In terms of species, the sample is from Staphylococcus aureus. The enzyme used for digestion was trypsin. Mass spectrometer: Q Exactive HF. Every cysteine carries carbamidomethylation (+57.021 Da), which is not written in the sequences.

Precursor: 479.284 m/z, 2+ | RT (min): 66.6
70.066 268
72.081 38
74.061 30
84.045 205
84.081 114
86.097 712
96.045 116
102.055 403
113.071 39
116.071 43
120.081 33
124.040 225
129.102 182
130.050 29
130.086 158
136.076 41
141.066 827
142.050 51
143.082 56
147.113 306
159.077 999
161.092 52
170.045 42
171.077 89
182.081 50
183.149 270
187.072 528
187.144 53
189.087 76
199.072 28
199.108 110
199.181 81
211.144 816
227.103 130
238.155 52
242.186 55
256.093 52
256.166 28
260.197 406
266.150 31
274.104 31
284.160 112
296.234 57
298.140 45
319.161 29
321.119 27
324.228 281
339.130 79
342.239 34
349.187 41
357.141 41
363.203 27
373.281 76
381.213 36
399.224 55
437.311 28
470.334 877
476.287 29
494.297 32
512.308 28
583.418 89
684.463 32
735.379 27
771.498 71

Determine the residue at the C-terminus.
K, that is, lysine.

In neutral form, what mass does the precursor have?
The m/z less the proton mass (1.00728), all multiplied by 2, is 956.553 Da.

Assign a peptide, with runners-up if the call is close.
  GESTIPLIK | 0.99

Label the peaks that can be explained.
70.07 immonium P, 74.06 immonium T, 84.05 immonium E-H2O, 84.08 immonium K-NH3, 86.10 immonium L/I, 102.06 immonium E, 129.10 y1-H2O, 130.09 y1-NH3, 147.11 y1, 159.08 a2, 161.09 internal ST-CO, 171.08 internal ST-H2O, 183.15 internal IP-CO, 187.07 b2, 189.09 internal ST, 211.14 internal IP, 242.19 y2-H2O, 256.09 b3-H2O, 260.20 y2, 274.10 b3, 324.23 internal IPL, 357.14 b4-H2O, 373.28 y3, 399.22 internal STIP, 437.31 internal IPLI, 470.33 y4, 583.42 y5, 684.46 y6, 771.50 y7